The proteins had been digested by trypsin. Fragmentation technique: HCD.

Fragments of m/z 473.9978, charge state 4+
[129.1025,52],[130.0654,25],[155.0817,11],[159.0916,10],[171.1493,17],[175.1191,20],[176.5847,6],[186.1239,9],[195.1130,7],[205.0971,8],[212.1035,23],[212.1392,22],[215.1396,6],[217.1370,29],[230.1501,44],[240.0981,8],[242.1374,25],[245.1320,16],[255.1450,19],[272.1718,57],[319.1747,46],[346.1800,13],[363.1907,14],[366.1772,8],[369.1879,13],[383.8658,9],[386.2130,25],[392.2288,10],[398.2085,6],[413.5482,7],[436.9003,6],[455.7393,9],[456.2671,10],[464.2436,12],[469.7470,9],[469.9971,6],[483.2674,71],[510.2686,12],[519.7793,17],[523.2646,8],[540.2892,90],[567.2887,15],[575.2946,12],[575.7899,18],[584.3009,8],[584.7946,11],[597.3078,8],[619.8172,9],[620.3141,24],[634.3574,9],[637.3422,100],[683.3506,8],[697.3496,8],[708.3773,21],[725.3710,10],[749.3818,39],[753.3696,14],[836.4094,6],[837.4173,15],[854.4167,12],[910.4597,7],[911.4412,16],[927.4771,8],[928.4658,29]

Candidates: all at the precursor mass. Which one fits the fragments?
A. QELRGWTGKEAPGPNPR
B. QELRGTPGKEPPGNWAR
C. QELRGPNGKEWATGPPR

A. Matches among the b and y ions: 11 for A, 2 for B and 3 for C.

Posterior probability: 99%
Interpreted peaks: y1 at 175.1191, y2 at 272.1718, y3 at 386.2130, y4 at 483.2674, y4^2 at 242.1374, y5 at 540.2892, y6 at 637.3422, y6^2 at 319.1747, y7 at 708.3773, y8 at 837.4173, b8 at 928.4658, y2-NH3 at 255.1450, y3-NH3 at 369.1879, y5-NH3 at 523.2646, y6-NH3 at 620.3141, y7-NH3^2 at 346.1800, b2-H2O at 240.0981, b4-NH3 at 510.2686, b5-NH3 at 567.2887, b6-NH3 at 753.3696, b7-NH3 at 854.4167, b8-H2O at 910.4597, b8-NH3 at 911.4412, b9-H2O^2 at 519.7793, b10-H2O^2 at 584.3009, b10-NH3^2 at 584.7946, b11-H2O^2 at 619.8172, b13-NH3^2 at 697.3496, parent-NH3^4 at 469.7470, int(PG) at 155.0817, int(GK) at 186.1239, int(PN) at 212.1035, int(PGPN) at 366.1772, imm(W) at 159.0916, parent-NH3^4 iso1 at 469.9971